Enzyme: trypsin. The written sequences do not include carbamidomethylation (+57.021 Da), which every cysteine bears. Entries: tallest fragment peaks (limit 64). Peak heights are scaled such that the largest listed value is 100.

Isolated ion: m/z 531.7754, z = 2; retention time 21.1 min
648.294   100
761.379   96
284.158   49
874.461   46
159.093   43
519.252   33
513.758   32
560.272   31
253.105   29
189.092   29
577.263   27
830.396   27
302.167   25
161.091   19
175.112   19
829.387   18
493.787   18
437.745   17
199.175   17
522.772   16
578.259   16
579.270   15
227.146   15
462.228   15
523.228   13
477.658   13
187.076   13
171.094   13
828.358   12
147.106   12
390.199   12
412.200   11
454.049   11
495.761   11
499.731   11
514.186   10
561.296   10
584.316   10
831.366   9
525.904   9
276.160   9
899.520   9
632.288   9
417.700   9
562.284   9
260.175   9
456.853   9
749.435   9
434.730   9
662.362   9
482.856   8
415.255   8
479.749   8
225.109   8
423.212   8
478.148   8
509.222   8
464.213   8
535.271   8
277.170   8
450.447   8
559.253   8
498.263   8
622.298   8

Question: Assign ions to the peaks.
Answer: y4 519.252, y5 +E 648.294, y6 +L 761.379, y7 +L 874.461, b3 +TSL 302.167, b4 +L 415.255, b3-H2O 284.158, a2 161.091, parent-H2O++ 522.772

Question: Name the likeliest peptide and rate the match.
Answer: TSLLEEQSR
Assignment confidence: firm

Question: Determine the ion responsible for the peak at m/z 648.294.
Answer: The m/z 648.294 peak is y5, meaning the last 5 residues (EEQSR), charge 1+.

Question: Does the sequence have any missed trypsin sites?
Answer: There are none.

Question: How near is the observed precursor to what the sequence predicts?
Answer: +0.9 ppm, based on a calculated m/z of 531.7749.

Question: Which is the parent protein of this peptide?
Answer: HEAT repeat-containing protein (TGME49_229180, A0A125YUH4), residues 766 to 774.